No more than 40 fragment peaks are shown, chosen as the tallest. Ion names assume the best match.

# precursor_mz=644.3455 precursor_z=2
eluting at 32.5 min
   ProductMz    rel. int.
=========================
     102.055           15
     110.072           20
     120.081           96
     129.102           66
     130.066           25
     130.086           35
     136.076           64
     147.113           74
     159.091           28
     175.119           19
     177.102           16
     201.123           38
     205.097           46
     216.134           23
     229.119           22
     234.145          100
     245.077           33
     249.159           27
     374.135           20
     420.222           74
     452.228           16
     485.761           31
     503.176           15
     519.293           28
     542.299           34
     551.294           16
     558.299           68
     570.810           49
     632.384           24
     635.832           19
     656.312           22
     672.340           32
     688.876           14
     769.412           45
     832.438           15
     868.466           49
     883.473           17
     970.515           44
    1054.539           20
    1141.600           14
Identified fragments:
y2: 234.145
imm. F: 120.081
y1: 147.113
y3: 420.222
y1-H2O: 129.102
b8: 868.466
y10++: 570.810
b2: 205.097
b7: 769.412
y8: 970.515
internal-LS: 201.123
y1-NH3: 130.086
y9++: 542.299
y8++: 485.761
y4: 519.293
imm. W: 159.091
y5: 632.384
y2-H2O: 216.134
b6: 656.312
imm. H: 110.072
b9: 1054.539
precursor-NH3++: 635.832
y7: 883.473
internal-LSNH: 452.228
a2: 177.102
b10: 1141.600
Proposed sequence: FGLSNHLVWSK
Estimated confidence: 99%
PTMs: none
Explained intensity: 73%
Backbone bonds with an ion: 9 of 10
Precursor neutral mass: 1286.676 Da

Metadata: The analysed material came from Homo sapiens. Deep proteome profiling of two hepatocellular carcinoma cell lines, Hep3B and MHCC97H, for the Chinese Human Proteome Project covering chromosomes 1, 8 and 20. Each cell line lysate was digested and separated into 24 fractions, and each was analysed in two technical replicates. Sample conditions: run type: fraction series; strain: Hep3B; material: cells; health: hepatocellular carcinoma; method: Q Exactive, data-dependent LC-MS/MS; fraction: fraction 18. The data were collected using HCD fragmentation.